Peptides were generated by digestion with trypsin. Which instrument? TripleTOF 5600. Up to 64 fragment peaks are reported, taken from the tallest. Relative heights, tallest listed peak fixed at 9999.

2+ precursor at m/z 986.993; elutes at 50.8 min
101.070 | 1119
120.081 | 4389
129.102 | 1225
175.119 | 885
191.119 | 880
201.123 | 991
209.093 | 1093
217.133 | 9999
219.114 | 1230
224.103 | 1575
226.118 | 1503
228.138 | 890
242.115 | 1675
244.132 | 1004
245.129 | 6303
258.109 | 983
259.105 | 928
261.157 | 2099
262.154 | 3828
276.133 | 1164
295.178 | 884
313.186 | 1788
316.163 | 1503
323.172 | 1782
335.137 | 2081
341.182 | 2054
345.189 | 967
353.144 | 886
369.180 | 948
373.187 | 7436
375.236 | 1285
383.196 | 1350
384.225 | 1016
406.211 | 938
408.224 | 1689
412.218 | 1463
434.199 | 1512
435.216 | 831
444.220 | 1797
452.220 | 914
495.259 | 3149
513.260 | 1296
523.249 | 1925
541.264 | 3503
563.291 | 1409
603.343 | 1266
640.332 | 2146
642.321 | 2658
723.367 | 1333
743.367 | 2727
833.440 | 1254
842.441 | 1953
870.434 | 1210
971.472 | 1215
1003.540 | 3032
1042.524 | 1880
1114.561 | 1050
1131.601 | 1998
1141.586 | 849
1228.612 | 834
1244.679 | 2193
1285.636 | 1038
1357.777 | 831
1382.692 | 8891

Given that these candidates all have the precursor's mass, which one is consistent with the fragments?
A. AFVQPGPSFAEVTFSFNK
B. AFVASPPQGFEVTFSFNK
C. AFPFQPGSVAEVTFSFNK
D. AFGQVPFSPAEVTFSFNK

(C)
b and y ions matched in the spectrum: 9 for A, 8 for B, 14 for C and 10 for D.

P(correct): 99%
Matched peaks: 101.07 [immonium Q]; 120.08 [immonium F]; 129.10 [y1-H2O]; 191.12 [a2]; 219.11 [b2]; 224.10 [internal PGS-H2O]; 242.12 [internal PGS]; 244.13 [y2-NH3]; 261.16 [y2]; 316.16 [b3]; 341.18 [internal PGSV]; 373.19 [internal PFQ]; 408.22 [y3]; 412.22 [internal PGSVA]; 495.26 [y4]; 513.26 [y9-NH3²⁺]; 541.26 [internal PGSVAE]; 642.32 [y5]; 743.37 [y6]; 842.44 [y7]; 971.47 [y8]; 1042.52 [y9]; 1141.59 [y10]; 1228.61 [y11]; 1285.64 [y12]; 1382.69 [y13]